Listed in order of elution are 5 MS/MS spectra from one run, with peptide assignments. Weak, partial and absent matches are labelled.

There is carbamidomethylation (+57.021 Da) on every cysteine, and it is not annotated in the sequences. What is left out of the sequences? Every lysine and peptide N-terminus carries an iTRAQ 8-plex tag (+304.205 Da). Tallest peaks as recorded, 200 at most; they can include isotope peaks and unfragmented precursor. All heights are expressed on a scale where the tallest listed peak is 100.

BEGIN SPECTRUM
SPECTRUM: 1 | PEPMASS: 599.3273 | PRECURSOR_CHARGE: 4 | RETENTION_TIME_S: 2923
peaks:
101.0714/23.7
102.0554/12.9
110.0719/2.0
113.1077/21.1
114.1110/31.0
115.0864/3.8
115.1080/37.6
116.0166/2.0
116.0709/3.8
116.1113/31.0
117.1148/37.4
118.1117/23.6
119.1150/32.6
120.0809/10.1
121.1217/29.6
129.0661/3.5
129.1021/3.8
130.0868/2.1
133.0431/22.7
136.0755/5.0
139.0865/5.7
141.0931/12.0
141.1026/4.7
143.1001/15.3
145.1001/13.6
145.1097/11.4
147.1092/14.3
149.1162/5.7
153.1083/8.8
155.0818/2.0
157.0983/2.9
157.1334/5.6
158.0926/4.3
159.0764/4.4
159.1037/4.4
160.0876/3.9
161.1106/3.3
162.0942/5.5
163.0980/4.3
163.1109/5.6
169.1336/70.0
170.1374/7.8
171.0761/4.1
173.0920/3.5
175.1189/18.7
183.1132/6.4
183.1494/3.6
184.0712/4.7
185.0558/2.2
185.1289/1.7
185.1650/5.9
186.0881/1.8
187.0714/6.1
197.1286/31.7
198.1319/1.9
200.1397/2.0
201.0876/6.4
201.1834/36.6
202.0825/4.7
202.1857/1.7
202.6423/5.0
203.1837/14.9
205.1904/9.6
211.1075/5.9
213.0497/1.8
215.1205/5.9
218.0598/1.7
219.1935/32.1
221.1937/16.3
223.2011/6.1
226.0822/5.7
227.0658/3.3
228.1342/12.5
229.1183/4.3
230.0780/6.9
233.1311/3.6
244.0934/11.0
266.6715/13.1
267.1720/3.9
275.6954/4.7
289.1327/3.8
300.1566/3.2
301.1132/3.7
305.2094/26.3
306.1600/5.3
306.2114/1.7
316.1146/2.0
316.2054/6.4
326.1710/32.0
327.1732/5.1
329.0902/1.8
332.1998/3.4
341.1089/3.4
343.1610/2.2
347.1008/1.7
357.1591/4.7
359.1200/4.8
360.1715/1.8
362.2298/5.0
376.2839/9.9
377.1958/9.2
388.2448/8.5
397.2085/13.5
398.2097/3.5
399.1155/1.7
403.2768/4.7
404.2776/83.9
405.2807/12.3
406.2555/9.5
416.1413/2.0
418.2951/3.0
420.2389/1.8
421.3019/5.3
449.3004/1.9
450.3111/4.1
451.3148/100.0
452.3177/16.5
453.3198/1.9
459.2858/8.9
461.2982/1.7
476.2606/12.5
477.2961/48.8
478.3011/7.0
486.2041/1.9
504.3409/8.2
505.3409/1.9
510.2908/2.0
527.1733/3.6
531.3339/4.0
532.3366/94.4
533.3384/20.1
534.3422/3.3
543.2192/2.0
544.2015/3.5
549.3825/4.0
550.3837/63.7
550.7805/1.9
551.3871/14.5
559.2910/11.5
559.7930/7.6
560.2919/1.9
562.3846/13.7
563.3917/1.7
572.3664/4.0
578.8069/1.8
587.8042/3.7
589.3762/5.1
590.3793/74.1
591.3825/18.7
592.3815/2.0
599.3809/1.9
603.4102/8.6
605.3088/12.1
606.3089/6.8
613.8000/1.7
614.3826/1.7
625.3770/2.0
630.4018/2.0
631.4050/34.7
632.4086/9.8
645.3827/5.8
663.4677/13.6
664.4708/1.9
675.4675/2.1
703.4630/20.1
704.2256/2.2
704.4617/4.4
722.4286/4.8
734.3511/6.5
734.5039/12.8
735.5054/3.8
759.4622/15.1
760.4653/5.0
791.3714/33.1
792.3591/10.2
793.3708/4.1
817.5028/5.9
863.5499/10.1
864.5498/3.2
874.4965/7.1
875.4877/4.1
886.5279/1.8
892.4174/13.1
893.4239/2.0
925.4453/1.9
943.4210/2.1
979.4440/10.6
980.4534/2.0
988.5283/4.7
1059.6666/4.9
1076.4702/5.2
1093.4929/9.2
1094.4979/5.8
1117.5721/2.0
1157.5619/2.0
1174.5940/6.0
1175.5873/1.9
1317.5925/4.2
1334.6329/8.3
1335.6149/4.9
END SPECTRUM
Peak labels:
451.3148,y1
532.3366,b2
404.2776,b1
550.3837,y2
115.1080,reporter ion
117.1148,reporter ion
631.4050,b3
119.1150,reporter ion
326.1710,internal PVE
114.1110,reporter ion
116.1113,reporter ion
121.1217,reporter ion
305.2094,whole tag
101.0714,Imm-Q
118.1117,reporter ion
133.0431,Imm-C(cam)
113.1077,reporter ion
533.3384,b2 isotope
452.3177,y1 isotope
759.4622,b4
551.3871,y2 isotope
663.4677,y3
397.2085,internal PVEA
102.0554,Imm-E
734.5039,y4
405.2807,b1 isotope
863.5499,y5
376.2839,a1
632.4086,b3 isotope
603.4102,a3
1334.6329,b9
504.3409,a2
874.4965,b5
1174.5940,b8
327.1732,internal PVE isotope
760.4653,b4 isotope
1059.6666,y7
359.1200,internal DNE
275.6954,y2++
988.5283,b6
357.1591,internal CPV
1317.5925,b9-NH3
735.5054,y4 isotope
301.1132,internal NEG
398.2097,internal PVEA isotope
341.1089,internal DNE-H2O
534.3422,b2 2nd isotope
864.5498,y5 isotope
300.1566,internal VEA
343.1610,internal VQD
510.2908,internal PVEAL
1117.5721,b7
1157.5619,b8-NH3
416.1413,internal DNEG
505.3409,a2 isotope
1175.5873,b8 isotope
453.3198,y1 2nd isotope
664.4708,y3 isotope
329.0902,internal EGC-H2O
347.1008,internal EGC
306.2114,whole tag isotope
614.3826,b3-NH3
Peptide: VQVQDNEGCPVEALVK with an M+1 precursor (99%)
Molecular formula: C89[13C]14H173N27[15N]2O33S
Cleavages seen: 14 of 15

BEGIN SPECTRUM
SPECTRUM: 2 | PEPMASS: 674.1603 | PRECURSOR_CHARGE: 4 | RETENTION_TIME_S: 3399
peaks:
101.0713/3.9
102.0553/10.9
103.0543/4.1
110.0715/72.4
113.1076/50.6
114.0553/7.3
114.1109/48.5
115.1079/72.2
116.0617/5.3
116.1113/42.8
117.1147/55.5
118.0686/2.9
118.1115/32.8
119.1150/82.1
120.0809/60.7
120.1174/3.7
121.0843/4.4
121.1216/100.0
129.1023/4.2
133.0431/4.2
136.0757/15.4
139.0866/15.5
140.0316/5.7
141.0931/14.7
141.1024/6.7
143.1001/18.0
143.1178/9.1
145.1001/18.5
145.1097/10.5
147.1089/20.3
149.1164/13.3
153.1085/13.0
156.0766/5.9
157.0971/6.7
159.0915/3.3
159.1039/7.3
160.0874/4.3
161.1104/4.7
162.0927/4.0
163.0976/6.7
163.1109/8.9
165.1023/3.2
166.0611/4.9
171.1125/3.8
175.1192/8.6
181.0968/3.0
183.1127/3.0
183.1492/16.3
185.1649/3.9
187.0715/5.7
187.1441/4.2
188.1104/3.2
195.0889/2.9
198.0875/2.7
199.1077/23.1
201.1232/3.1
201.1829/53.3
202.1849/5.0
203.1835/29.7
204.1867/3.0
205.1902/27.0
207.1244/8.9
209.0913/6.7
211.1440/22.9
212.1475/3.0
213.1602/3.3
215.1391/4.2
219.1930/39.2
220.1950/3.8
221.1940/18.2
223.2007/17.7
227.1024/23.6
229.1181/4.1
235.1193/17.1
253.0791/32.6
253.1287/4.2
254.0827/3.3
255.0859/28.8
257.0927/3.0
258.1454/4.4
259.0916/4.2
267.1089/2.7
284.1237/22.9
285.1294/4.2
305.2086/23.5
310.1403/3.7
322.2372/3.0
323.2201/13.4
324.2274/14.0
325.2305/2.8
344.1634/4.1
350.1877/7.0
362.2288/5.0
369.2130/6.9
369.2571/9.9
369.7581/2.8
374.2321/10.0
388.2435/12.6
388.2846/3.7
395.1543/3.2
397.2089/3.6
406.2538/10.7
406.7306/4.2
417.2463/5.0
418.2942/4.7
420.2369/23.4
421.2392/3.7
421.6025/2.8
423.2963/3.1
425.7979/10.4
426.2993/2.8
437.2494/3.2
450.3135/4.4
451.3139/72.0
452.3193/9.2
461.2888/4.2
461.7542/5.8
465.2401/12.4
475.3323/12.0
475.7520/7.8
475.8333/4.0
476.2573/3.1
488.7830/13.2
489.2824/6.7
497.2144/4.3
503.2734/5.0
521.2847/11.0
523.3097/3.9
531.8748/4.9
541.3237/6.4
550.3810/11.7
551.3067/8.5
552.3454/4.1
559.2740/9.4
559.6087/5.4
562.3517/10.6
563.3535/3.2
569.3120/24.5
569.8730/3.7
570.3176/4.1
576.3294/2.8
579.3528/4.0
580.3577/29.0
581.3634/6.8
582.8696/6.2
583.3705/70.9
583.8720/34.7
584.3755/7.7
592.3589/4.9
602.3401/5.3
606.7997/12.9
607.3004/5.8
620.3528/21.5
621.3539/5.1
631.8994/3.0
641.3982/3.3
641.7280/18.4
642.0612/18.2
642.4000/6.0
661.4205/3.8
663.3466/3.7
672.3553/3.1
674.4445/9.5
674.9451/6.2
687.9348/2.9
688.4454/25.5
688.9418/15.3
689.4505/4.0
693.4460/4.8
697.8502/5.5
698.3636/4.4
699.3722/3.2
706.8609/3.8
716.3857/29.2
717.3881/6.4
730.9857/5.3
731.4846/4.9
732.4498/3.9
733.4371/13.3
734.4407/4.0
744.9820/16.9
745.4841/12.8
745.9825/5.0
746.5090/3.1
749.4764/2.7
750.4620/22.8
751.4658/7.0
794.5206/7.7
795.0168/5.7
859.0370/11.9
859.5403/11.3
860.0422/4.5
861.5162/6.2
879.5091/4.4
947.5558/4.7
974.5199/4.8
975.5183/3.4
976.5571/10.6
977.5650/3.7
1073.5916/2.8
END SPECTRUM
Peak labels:
121.1216,reporter ion
119.1150,reporter ion
115.1079,reporter ion
451.3139,y1
583.3705,b5++
117.1147,reporter ion
113.1076,reporter ion
114.1109,reporter ion
116.1113,reporter ion
583.8720,b5++ isotope
118.1115,reporter ion
580.3577,y2
688.4454,b7++
305.2086,whole tag
420.2369,b1
284.1237,internal PEG
750.4620,y4
620.3528,b3
744.9820,b8++
688.9418,b7++ isotope
324.2274,internal PLL
733.4371,b4
488.7830,y6++
745.4841,b8++ isotope
859.0370,b10++
859.5403,b10++ isotope
521.2847,b2
102.0553,Imm-E
562.3517,y2-H2O
976.5571,y6
452.3193,y1 isotope
794.5206,b9++
584.3755,b5++ 2nd isotope
751.4658,y4 isotope
581.3634,y2 isotope
489.2824,y6++ isotope
795.0168,b9++ isotope
602.3401,b3-H2O
621.3539,b3 isotope
745.9825,b8++ 2nd isotope
503.2734,b2-H2O
592.3589,a3
693.4460,y3
860.0422,b10++ 2nd isotope
879.5091,y5
285.1294,internal PEG isotope
734.4407,b4 isotope
732.4498,y4-H2O
421.2392,b1 isotope
120.1174,reporter ion
977.5650,y6 isotope
397.2089,internal PEGL
563.3535,y2-H2O isotope
423.2963,internal PLLV
746.5090,internal TVIK
631.8994,b6++
325.2305,internal PLL isotope
Peptide: DTVIKPLLVEPEGLEK with an M+1 precursor (99%)
Molecular formula: C102[13C]21H210N27[15N]3O35
Cleavages seen: 15 of 15

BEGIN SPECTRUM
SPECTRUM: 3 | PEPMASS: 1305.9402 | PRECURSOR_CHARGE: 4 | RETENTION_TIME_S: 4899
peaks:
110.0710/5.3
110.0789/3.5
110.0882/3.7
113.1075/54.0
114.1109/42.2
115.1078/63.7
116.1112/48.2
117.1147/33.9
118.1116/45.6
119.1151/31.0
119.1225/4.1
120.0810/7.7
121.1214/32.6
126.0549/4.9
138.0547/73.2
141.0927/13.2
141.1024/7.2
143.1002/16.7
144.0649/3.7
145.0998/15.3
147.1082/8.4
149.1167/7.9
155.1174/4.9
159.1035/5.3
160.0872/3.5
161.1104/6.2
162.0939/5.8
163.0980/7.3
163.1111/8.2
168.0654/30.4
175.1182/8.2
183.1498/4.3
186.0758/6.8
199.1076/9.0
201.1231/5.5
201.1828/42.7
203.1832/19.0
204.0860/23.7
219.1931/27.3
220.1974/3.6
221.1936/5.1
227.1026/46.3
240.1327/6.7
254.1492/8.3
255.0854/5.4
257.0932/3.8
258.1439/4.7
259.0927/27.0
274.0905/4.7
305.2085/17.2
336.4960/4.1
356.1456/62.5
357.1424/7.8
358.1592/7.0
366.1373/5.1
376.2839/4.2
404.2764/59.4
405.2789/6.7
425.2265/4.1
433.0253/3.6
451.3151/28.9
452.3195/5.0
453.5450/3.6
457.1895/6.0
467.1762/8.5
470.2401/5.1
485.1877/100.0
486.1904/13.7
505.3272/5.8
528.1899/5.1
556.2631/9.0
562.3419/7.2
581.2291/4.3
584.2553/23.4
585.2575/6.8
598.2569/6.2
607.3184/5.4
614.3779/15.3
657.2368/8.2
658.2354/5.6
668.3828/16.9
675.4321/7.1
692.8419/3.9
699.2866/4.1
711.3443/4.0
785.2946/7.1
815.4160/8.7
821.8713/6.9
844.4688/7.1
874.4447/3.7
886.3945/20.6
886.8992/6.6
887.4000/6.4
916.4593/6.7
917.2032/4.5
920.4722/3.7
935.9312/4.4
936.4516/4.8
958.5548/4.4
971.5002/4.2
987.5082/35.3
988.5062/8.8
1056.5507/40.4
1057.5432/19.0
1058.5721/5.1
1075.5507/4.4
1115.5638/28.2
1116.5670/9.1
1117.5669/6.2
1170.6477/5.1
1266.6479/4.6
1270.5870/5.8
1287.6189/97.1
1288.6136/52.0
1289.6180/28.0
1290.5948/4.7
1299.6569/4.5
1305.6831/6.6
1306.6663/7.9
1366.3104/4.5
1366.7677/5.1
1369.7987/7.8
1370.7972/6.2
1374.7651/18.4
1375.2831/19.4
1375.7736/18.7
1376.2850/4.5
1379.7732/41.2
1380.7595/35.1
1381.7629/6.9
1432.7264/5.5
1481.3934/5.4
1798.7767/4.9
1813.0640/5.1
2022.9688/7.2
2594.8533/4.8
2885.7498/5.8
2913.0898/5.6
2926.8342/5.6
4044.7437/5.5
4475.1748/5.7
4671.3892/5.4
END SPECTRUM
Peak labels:
485.1877,internal PEEE
1287.6189,b9
115.1078,reporter ion
356.1456,internal PEE
404.2764,b1
113.1075,reporter ion
1288.6136,b9 isotope
116.1112,reporter ion
118.1116,reporter ion
114.1109,reporter ion
1379.7732,y9
1056.5507,y6
987.5082,b6
117.1147,reporter ion
121.1214,reporter ion
119.1151,reporter ion
451.3151,y1
1115.5638,b7
1289.6180,b9 2nd isotope
584.2553,internal PEEEV
1374.7651,y19++
305.2085,whole tag
668.3828,b3
614.3779,y2
486.1904,internal PEEE isotope
1116.5670,b7 isotope
988.5062,b6 isotope
815.4160,b4
254.1492,internal VPG
2022.9688,b16-H2O
844.4688,y4
358.1592,internal EEV
585.2575,internal PEEEV isotope
240.1327,internal GTV-H2O
916.4593,b5
405.2789,b1 isotope
598.2569,internal PGSQNN
1117.5669,b7 2nd isotope
505.3272,b2
1270.5870,b9-NH3
452.3195,y1 isotope
258.1439,internal GTV
376.2839,a1
119.1225,reporter ion
Peptide: VTYM[Oxidation]TAQGDPEEEVIGTVMVPGSQNNLLLKPLLPDTEYK with an M+2 precursor (65%); else VTYM[Oxidation]TAQGDPEEEVIGTVMVPGSQNN[Deamidated]LLLKPLLPDTEYK with an M+1 precursor (10%); else VTYM[Oxidation]TAQGDPEEEVIGTVMVPGSQN[Deamidated]NLLLKPLLPDTEYK with an M+1 precursor (10%)
A deamidated peptide is hard to tell from a heavier isotope of the unmodified one.

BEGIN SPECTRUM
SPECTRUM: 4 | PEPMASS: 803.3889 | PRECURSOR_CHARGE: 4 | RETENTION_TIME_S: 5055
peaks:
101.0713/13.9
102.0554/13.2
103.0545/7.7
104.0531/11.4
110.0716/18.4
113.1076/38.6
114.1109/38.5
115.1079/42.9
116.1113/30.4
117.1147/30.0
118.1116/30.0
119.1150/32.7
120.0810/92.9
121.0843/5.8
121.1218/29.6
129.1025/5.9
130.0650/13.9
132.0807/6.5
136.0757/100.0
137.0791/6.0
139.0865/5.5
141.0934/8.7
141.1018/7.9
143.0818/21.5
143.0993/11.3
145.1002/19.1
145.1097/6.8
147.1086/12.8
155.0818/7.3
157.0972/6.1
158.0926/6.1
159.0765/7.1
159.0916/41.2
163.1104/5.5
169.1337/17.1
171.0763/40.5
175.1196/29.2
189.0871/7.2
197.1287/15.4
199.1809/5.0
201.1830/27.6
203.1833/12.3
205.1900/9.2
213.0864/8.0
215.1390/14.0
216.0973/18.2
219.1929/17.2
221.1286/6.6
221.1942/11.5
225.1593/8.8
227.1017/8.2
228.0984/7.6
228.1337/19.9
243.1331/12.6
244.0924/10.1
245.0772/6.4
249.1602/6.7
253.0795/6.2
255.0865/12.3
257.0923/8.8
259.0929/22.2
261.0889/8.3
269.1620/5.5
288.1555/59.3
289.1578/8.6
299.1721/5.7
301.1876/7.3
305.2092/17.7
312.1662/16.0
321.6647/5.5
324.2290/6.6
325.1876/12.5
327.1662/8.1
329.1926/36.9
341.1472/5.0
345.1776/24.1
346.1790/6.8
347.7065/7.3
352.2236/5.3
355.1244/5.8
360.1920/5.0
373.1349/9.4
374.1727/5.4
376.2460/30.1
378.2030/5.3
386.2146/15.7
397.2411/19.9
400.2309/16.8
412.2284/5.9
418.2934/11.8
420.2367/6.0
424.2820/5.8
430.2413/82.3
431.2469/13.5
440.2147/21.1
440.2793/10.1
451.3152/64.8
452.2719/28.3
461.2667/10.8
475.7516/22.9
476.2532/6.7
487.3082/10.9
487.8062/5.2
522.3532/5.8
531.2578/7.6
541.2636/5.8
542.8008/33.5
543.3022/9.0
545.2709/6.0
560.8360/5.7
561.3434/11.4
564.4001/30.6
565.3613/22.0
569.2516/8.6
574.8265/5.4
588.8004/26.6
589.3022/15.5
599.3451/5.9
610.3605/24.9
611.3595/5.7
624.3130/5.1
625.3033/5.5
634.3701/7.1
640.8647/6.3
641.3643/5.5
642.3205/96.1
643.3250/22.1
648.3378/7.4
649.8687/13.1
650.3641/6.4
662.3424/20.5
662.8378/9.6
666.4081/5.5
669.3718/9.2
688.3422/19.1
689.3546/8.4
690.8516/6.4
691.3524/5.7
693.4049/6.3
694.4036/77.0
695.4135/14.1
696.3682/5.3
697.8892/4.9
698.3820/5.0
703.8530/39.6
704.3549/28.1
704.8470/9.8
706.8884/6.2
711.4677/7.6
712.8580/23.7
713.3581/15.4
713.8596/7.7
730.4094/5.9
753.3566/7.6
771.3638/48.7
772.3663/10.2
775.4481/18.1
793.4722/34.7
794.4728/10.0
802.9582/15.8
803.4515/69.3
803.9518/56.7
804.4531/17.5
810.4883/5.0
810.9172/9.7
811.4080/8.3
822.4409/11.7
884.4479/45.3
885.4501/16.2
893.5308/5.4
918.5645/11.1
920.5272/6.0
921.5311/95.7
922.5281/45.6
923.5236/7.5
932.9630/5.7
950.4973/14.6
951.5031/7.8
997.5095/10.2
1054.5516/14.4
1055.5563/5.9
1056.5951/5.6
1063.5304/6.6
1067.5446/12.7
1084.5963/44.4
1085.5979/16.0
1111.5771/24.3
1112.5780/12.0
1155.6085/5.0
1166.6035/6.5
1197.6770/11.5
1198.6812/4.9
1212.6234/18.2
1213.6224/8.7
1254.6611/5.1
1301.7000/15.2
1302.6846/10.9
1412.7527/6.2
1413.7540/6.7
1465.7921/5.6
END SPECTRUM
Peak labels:
288.1555,y3
115.1079,reporter ion
159.0916,Imm-W
703.8530,b10-H2O++
113.1076,reporter ion
114.1109,reporter ion
119.1150,reporter ion
116.1113,reporter ion
376.2460,b1
117.1147,reporter ion
118.1116,reporter ion
121.1218,reporter ion
704.3549,b10-H2O++ isotope
588.8004,b8++
610.3605,b3
345.1776,y4
712.8580,b10++
475.7516,b6++
662.3424,b9++
110.0716,Imm-H
589.3022,b8++ isotope
713.3581,b10++ isotope
950.4973,b6
101.0713,Imm-Q
102.0554,Imm-E
822.4409,b5
104.0531,Imm-M
810.9172,b12++
662.8378,b9++ isotope
289.1578,y3 isotope
327.1662,y4-H2O
951.5031,b6 isotope
713.8596,b10++ 2nd isotope
531.2578,y5
346.1790,y4 isotope
476.2532,b6++ isotope
157.0972,y2-H2O
611.3595,b3 isotope
Peptide: APHPDQPEFTPVQDELEAMELWGP[Oxidation]GV with an M+1 precursor (70%)

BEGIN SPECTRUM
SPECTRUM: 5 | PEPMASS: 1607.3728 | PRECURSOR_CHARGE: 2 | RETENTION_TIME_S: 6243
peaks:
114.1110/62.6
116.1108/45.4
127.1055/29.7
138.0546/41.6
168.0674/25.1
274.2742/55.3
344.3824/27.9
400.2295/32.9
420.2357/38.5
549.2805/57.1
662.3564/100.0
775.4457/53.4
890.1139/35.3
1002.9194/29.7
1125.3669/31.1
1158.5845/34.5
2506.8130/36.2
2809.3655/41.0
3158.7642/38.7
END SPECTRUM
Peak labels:
662.3564,b3
114.1110,reporter ion
549.2805,b2
775.4457,b4
116.1108,reporter ion
420.2357,b1
400.2295,y4
Peptide: DELLFPSWEALFSGSEGPLKPGAR with an M+2 precursor (60%)

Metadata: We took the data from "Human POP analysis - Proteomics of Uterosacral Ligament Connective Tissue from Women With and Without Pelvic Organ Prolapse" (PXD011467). Source organism: Homo sapiens. Sample conditions: material: uterosacral ligament connective tissue. The digesting enzyme was trypsin. The instrument used was Q Exactive.